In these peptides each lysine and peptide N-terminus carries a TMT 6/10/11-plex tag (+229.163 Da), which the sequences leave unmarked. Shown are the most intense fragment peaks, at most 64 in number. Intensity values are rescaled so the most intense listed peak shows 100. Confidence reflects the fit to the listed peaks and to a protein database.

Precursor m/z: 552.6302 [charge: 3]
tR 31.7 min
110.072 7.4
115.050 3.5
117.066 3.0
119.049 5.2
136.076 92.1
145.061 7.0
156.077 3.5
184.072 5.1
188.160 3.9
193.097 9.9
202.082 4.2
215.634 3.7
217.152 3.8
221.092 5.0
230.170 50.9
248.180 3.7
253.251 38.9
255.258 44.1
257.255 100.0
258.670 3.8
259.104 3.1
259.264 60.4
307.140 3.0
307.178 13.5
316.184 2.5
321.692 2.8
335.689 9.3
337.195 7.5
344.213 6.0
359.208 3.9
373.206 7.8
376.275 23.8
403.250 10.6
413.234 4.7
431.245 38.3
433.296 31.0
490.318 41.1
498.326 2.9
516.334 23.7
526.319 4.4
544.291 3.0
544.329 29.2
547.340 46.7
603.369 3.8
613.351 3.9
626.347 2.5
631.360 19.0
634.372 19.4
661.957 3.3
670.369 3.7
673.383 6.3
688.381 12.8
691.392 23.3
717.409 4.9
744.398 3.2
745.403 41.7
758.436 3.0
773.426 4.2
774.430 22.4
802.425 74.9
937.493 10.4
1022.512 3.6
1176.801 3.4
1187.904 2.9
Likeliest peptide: GGSISGGGYGSGGGK
Probability correct: 0.99
Also possible: nothing close
Mods: only the fixed ones | Chemical formula: C64[13C]8H116N18[15N]2O24 | Theoretical neutral mass: 1654.8680 Da | Intensity explained: 66% | Cleavages seen: 13 of 14 | From protein: Keratin, type II cytoskeletal 2 epidermal (KRT2, P35908) | Position in protein: 581-595 | Precursor neutral mass: 1654.869 Da | Order taken from the database: G1-G2
Fragment ions:
mz,ion
115.050,int. GG
117.066,int. GS-CO
136.076,immonium Y
145.061,int. GS
184.072,int. SGG-H2O
193.097,int. GY-CO
202.082,int. SGG
217.152,y2^2
221.092,int. GY
230.170,intact tag
259.104,int. SGGG
337.195,y6-H2O^2
344.213,b2
376.275,y1
403.250,a3
413.234,b3-H2O
431.245,b3
433.296,y2
490.318,y3
516.334,a4
526.319,b4-H2O
544.329,b4
547.340,y4
603.369,a5
613.351,b5-H2O
631.360,b5
634.372,y5
670.369,b6-H2O
673.383,y6-H2O
688.381,b6
691.392,y6
717.409,a7
745.403,b7
774.430,a8
802.425,b8
1022.512,b10

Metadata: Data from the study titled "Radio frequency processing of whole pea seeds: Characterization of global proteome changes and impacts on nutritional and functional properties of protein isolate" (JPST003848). The sample was taken from Lathyrus oleraceus subsp. oleraceus. Digestion of the proteins employed trypsin. Data were collected on Q Exactive.